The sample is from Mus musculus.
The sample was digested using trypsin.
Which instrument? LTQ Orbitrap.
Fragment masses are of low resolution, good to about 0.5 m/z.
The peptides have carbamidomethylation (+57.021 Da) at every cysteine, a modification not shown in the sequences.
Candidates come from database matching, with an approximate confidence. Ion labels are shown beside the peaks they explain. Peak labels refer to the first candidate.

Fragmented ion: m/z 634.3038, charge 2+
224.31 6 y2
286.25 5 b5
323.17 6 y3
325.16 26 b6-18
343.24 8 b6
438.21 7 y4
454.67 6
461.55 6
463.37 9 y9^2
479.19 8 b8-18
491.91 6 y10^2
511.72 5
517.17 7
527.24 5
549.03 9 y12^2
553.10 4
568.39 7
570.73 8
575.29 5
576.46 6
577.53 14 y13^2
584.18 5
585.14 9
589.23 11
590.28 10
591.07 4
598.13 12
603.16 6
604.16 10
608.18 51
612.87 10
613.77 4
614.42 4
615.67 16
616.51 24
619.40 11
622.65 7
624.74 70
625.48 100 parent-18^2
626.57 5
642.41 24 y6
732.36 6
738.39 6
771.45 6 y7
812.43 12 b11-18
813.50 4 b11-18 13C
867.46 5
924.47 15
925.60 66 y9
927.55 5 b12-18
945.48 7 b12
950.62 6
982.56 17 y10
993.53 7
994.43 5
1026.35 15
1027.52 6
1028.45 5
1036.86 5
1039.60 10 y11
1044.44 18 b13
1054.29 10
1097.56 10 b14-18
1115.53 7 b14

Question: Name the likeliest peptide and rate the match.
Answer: GGGGGGPGEGFDVAK(+6.02) (confidence 0.99)

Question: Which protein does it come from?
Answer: Developmentally-regulated GTP-binding protein 1 (Drg1, P32233), residues 47 to 61.

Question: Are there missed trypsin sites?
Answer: No site was missed.

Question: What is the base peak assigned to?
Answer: m/z 625.48 = parent-18^2; the whole peptide after loss of water.